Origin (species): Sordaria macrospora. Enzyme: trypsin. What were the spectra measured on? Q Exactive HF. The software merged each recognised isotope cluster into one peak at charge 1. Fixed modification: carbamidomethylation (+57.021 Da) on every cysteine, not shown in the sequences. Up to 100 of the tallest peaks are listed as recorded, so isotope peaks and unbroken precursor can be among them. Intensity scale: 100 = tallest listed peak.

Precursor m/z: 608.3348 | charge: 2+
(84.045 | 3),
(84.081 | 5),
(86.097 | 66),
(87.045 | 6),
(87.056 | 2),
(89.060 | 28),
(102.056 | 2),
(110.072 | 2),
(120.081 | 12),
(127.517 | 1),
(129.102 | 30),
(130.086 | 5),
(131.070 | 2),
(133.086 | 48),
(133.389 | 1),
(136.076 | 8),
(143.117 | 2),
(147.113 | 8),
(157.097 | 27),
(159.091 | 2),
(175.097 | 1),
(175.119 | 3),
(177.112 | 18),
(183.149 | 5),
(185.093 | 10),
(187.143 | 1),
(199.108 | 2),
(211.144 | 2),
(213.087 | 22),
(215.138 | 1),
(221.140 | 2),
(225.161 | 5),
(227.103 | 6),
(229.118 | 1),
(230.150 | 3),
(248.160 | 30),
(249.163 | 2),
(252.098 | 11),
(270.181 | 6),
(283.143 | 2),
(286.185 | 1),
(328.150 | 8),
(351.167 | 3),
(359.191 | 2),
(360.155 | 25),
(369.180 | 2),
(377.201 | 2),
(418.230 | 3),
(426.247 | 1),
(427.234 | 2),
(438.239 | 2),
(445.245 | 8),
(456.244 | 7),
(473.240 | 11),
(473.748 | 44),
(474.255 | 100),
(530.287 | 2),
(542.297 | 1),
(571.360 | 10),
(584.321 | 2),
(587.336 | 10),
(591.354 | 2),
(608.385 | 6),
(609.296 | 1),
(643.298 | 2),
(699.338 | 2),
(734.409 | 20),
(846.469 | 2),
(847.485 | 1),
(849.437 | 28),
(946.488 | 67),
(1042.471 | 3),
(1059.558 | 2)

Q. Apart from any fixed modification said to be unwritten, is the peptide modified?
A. No modification to report.

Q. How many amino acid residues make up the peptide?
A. The peptide has 11 residues.

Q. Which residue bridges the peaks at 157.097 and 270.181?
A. A gap of 113.084 fits leucine or isoleucine (L/I), residue mass 113.084.

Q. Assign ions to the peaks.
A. E-H2O immonium 84.05, K-NH3 immonium 84.08, L/I immonium 86.10, E immonium 102.06, F immonium 120.08, a(2)+ 129.10, y(1)-NH3+ 130.09, y(1)+ 147.11, b(2)+ 157.10, int. LP-CO 183.15, int. PD-CO 185.09, int. PE-CO 199.11, int. LP 211.14, int. PD 213.09, int. PE 227.10, y(2)-H2O+ 230.15, y(2)+ 248.16, y(2)+ M+1 249.16, b(3)+ 270.18, int. PET 328.15, y(3)-H2O+ 359.19, int. PDF 360.16, y(3)+ 377.20, y(4)-H2O+ 456.24, int. LPDF 473.24, y(8)++ 473.75, y(4)+ 474.26, y(9)++ 530.29, y(5)+ 587.34, int. PDFLPE 699.34, y(6)+ 734.41, y(7)+ 849.44, y(8)+ 946.49

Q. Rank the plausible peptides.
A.
1. GVLPDFLPETK - near certain

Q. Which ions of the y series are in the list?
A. y1, y2, y3, y4, y5, y6, y7, y8 and y9.

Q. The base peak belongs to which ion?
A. At m/z 474.255 the ion is y(4)+, which denotes the last 4 residues (PETK), charge 1+.

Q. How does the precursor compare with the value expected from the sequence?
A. Theory gives m/z 608.3346; the error is then +0.3 ppm.

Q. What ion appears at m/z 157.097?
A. m/z 157.097 is labelled b(2)+, which refers to the first 2 residues (GV), charge 1+.